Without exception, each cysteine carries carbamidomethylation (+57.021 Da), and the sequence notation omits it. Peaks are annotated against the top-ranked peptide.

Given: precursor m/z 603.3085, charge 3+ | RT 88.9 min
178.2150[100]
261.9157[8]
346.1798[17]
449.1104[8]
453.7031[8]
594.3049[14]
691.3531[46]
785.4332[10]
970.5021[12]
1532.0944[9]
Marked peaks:
594.3049: y6
691.3531: y7 +P
346.1798: y7++
970.5021: b7
Proposed peptide: K[+114.0429]LDLEAWFPGSGAFR (confidence 60%)

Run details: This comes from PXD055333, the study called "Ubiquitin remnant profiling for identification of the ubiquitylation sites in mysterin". This one is from Homo sapiens. Sample conditions: strain: HEK293T; material: cells; genotype: mysterin RING finger and ATPase mutant (H4014N/K2426A/K2775A) overexpression; extract: K-ε-GG ubiquitin remnant peptide enrichment. The proteins had been digested by trypsin. Fragmentation by HCD; spectra measured on Orbitrap Fusion Lumos.